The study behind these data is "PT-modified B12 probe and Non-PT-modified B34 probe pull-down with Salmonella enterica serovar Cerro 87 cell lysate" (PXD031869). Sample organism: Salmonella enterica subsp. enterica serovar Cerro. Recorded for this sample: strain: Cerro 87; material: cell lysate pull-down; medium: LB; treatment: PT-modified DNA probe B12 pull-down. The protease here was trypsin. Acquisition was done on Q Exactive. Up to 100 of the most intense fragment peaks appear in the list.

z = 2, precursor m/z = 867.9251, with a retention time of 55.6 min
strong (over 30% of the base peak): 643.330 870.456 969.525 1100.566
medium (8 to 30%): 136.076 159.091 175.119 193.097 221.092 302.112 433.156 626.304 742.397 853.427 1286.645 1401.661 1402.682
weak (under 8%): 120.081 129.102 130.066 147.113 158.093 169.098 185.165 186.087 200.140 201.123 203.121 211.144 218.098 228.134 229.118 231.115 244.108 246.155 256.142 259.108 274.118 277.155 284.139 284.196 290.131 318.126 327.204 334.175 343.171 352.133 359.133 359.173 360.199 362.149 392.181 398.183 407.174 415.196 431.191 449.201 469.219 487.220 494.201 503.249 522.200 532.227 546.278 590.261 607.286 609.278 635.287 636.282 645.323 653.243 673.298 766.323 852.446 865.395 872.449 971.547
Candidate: GYIDWMVQVPWNAR (confidence 99%)
Modified residues: none; Elemental formula: C81H115N21O20S; Error: +0.5 ppm; Intensity explained: 85%; Observed mass: 1733.836 Da; Residues whose order the peaks leave open: G1-Y2
Fragment matches: 643.330: y5, 969.525: y8, 870.456: y7, 1100.566: y9, 742.397: y6, 193.097: a2, 221.092: b2, 1286.645: y10, 302.112: internal DW, 136.076: Imm-Y, 1401.661: y11, 626.304: y5-NH3, 159.091: Imm-W, 175.119: y1, 853.427: y7-NH3, 433.156: internal DWM, 449.201: b4, 318.126: internal WM, 635.287: b5, 415.196: internal IDW, 766.323: b6, 246.155: y2, 274.118: internal DW-CO, 607.286: a5, 343.171: y3-NH3, 284.139: internal PW, 290.131: internal WM-CO, 398.183: internal PWN, 546.278: y4, 334.175: b3, 469.219: internal PWNA, 229.118: internal ID, 360.199: y3, 359.173: internal MVQ, 228.134: internal VQ, 392.181: internal YID, 865.395: b7, 201.123: internal ID-CO, 431.191: b4-H2O, 231.115: internal MV, 186.087: internal NA, 158.093: y1-NH3, 327.204: internal VQV, 256.142: internal PW-CO, 203.121: internal MV-CO, 200.140: internal VQ-CO, 277.155: internal YI